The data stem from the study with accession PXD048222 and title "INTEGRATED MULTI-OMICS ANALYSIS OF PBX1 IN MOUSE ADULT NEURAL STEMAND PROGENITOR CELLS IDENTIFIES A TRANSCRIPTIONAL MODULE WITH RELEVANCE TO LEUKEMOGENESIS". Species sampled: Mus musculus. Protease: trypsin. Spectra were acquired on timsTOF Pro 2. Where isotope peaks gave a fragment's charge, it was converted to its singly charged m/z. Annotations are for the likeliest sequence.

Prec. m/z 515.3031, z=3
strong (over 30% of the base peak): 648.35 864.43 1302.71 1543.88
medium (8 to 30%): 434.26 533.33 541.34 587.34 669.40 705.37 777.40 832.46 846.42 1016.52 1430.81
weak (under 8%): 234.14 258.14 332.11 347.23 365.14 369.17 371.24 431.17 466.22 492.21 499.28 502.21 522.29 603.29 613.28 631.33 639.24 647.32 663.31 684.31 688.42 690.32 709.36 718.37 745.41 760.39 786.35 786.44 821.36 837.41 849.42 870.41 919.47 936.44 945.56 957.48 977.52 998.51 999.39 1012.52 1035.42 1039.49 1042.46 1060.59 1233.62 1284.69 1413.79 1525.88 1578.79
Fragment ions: 522.29 [y8-NH3++]; 587.34 [y9++]; 688.42 [y5+]; 945.56 [y7+]; 1060.59 [y8+]; 1302.71 [y10+]; 1413.79 [y11-NH3+]; 1430.81 [y11+]; 1543.88 [prec+]
Match: LKELDKEIRPFR
Reliability: 0.99
Mods: none; Chemical formula: C70H118N20O19; Calculated monoisotopic mass: 1542.8882 Da; Precursor error: -0.5 ppm; Explained intensity: 25%; Bond coverage: 6 of 11; Protein: TNF receptor-associated factor 3 (Traf3, Q60803); Taxon: Mus musculus